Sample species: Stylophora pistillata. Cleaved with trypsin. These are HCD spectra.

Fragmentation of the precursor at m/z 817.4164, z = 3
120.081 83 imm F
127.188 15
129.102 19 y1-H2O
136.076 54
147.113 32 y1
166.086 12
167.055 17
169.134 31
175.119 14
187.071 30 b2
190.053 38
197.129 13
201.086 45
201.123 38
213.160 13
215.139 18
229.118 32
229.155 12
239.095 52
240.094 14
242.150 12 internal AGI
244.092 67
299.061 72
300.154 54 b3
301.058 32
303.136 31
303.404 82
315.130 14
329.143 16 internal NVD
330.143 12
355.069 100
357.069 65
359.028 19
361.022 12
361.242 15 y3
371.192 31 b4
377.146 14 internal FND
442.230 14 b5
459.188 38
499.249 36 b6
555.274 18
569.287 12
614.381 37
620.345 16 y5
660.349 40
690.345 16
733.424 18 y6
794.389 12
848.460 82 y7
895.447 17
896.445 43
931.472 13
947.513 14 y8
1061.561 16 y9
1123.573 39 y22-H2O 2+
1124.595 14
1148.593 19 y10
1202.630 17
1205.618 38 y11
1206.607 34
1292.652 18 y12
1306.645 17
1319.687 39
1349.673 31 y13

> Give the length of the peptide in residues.
24 residues in total.

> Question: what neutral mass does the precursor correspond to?
The neutral mass is 2449.227 Da, from (m/z − 1.00728) × 3.

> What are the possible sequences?
DAIAAGIFNDLGSGSNVDLC(+57.02)VITK
Certainty: 0.99

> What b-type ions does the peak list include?
b2, b3, b4, b5 and b6.

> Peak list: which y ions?
y1, y3, y5, y6, y7, y8, y9, y10, y11, y12 and y13.

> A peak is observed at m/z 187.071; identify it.
m/z 187.071, ion b2, the first 2 residues (DA), charge 1+.